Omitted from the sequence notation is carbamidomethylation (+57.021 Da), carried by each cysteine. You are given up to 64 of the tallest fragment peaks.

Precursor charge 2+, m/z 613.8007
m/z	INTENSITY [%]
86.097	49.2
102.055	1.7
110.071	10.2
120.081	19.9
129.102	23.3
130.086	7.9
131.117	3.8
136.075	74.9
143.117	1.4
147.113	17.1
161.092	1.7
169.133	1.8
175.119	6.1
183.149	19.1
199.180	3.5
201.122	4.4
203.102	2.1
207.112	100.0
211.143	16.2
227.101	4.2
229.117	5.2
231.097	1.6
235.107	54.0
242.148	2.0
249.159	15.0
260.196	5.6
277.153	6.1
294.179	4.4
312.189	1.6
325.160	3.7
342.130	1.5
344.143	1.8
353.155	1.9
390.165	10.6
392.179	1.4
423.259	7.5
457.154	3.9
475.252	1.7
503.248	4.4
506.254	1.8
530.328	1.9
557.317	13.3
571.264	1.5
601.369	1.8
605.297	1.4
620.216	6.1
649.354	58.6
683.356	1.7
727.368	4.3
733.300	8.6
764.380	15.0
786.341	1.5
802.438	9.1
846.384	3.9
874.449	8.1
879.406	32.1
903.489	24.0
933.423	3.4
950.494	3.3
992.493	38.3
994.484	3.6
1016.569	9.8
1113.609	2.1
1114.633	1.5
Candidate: AYLDDPEYIK
Probability: 0.99
Also possible: nothing close
Modified residues: none
Calculated monoisotopic mass: 1225.5867 Da
Error: +0.1 ppm
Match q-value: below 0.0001
Organism: Nasonia vitripennis
Order taken from the database: A1-Y2, P6-E7
Peak assignments: 86.097 is imm(L/I), 102.055 is imm(E), 129.102 is y1-H2O+, 130.086 is y1-NH3+, 136.075 is imm(Y), 147.113 is y1+, 201.122 is LD-CO internal, 207.112 is a2+, 227.101 is PE internal, 229.117 is LD internal, 235.107 is b2+, 249.159 is YL-CO internal, 260.196 is y2+, 277.153 is YL internal, 342.130 is DPE internal, 344.143 is LDD internal, 390.165 is PEY internal, 392.179 is YLD internal, 423.259 is y3+, 457.154 is DDPE internal, 503.248 is PEYI internal, 649.354 is y5+, 764.380 is y6+, 879.406 is y7+, 992.493 is y8+
Further peaks fit a co-eluting peptide: IPITSNAIIER/2 at m/z 613.86, with 175.119 is y1+, 211.143 is b2+, 530.328 is y4+, 802.438 is y7+, 903.489 is y8+, 1016.569 is y9+

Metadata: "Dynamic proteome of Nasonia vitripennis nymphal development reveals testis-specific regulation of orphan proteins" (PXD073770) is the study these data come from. The sample originates from Nasonia vitripennis. Digestion protease: trypsin. The measurements were made on Q Exactive HF.